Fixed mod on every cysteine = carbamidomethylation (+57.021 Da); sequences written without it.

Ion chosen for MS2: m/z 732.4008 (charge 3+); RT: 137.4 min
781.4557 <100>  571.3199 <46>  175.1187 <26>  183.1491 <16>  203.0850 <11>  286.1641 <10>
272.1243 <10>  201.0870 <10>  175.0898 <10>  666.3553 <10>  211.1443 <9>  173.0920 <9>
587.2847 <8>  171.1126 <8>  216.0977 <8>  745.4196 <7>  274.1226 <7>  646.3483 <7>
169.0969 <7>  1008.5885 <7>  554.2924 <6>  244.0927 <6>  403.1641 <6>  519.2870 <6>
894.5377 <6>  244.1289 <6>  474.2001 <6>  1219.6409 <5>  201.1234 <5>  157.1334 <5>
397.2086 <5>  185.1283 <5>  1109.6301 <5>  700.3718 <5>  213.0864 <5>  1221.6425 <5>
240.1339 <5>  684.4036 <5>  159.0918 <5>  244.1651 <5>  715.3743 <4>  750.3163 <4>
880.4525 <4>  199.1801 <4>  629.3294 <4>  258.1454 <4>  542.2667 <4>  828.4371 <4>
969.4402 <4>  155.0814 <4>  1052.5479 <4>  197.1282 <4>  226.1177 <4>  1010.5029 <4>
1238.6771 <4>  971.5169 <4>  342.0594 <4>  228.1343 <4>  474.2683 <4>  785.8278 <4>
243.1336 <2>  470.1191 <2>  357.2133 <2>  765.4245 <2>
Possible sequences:
#1 AMAEALLSGIETNLPIPAIDR, 0.90
Mods: none | Error: +6.3 ppm | Intensity explained: 75% | Bond coverage: 15 of 20 | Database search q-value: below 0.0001 | From protein: FAD dependent oxidoreductase domain-containing protein (SPO0587, Q5LVV8) | Position in protein: 376-396 | Organism: Ruegeria pomeroyi | Measured neutral mass: 2194.181 Da
Fragment annotation: 157.1334 [int(AL-CO)]; 169.0969 [int(PA)]; 171.1126 [int(GI)]; 173.0920 [int(AE-CO)]; 175.0898 [a2]; 175.1187 [y1]; 183.1491 [int(LP-CO)]; 185.1283 [int(AL)]; 201.0870 [int(AE)]; 201.1234 [int(LS)]; 203.0850 [b2]; 211.1443 [int(LP)]; 216.0977 [int(TN)]; 228.1343 [int(NL)]; 240.1339 [int(LSG-H2O)]; 243.1336 [int(IE)]; 258.1454 [int(LSG)]; 272.1243 [int(AEA)]; 274.1226 [b3]; 286.1641 [y5^2]; 397.2086 [int(PAID)]; 403.1641 [b4]; 474.2001 [b5]; 474.2683 [y4]; 554.2924 [y5-NH3]; 571.3199 [y5]; 587.2847 [b6]; 684.4036 [y6]; 700.3718 [b7]; 781.4557 [y7]; 894.5377 [y8]; 1008.5885 [y9]; 1109.6301 [y10]; 1221.6425 [y11-NH3]; 1238.6771 [y11]

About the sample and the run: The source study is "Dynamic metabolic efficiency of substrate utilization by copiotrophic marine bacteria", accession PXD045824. The study covers Alteromonas macleodii and Ruegeria pomeroyi DSS-3. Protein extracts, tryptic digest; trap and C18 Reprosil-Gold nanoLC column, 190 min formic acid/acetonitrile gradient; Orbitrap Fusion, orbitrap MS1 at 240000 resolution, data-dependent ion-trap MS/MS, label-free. Recorded for this sample: strain: DSS-3; material: cells; medium: glucose + acetate. Protease used: trypsin. MS/MS acquired on Orbitrap Fusion.